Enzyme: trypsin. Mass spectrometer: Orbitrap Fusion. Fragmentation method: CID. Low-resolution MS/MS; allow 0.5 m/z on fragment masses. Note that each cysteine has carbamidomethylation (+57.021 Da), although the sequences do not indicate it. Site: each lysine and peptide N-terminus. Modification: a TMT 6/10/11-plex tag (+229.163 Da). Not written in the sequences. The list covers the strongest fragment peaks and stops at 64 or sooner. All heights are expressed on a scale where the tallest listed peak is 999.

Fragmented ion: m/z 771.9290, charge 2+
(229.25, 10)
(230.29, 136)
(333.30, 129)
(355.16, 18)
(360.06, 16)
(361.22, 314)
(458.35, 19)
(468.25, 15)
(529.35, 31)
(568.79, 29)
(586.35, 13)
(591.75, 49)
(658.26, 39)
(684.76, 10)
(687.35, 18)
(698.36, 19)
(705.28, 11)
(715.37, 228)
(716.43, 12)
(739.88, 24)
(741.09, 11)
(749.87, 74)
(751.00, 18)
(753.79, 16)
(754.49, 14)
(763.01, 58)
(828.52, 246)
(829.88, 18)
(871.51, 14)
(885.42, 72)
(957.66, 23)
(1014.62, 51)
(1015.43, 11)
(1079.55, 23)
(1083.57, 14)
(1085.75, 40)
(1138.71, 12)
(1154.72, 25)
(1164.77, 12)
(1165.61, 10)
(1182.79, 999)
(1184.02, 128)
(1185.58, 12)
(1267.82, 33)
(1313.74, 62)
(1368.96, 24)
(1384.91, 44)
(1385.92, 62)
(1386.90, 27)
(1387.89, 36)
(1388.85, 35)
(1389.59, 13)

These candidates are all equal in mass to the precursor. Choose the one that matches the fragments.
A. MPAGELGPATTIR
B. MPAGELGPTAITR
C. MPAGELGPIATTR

B. The b and y ions that match come to 15 for A, 17 for B and 15 for C.

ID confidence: almost certain
Peak labels: 1182.79 [y(12)], 361.22 [b(1)], 828.52 [y(8) or b(6)], 715.37 [b(5) or y(7)], 333.30 [a(1)], 885.42 [b(7)], 763.01 [precursor-H2O++], 1014.62 [y(10)], 591.75 [y(12)++], 1085.75 [y(11)], 658.26 [y(6)], 1267.82 [b(11)], 529.35 [b(3)], 1154.72 [b(10)], 1368.96 [b(12)], 957.66 [y(9)], 1015.43 [y(10) M+1]